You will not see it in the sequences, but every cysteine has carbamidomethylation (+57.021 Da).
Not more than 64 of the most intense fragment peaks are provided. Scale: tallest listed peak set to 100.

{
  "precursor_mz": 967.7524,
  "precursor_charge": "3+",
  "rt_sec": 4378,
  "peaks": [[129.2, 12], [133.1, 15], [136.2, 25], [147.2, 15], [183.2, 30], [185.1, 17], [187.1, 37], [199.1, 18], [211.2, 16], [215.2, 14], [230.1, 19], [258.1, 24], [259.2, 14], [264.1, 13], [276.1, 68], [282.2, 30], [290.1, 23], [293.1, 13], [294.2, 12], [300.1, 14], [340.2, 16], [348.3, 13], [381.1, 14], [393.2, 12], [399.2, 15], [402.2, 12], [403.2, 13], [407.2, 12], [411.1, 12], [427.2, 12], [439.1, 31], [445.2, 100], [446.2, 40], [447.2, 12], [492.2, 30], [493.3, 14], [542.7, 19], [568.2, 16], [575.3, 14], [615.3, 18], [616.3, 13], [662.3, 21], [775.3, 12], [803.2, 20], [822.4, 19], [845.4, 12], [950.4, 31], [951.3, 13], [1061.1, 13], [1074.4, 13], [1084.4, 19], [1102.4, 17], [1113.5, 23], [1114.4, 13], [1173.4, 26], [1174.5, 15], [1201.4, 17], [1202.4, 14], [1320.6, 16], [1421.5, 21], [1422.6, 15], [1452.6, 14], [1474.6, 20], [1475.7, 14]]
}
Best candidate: CDYENVPTTVFTPLEYGACGLSEEK plus a sodium ion in place of a proton (+21.982 Da), site not determined [0.90]
Matched peaks:
147.2  y1
276.1  y2
492.2  y4
662.3  y6
822.4  y7
950.4  y9
1113.5  y10
1452.6  y13
439.1  b3
803.2  b6
1102.4  b9
1201.4  b10
1084.4  b9-H2O
411.1  a3
775.3  a6
1074.4  a9
1173.4  a10
1320.6  a11
258.1  y2-H2O or b2-H2O
136.2  immonium Y
951.3  y9 13C
1114.4  y10 13C
1202.4  b10 13C

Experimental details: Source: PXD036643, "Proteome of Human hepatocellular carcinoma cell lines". The sample was sourced from Homo sapiens. Experimental condition: run type: fraction series; strain: HCCLM3; material: cultured cells; health: hepatocellular carcinoma; medium: DMEM with 10% fetal bovine serum; extract: whole-cell lysate tryptic peptides, high-pH reversed-phase fractionated; fraction: 4. Proteolysis: trypsin. Fragment spectra were generated by HCD and measured on Q Exactive HF. Fragment masses are of low resolution, good to about 0.5 m/z.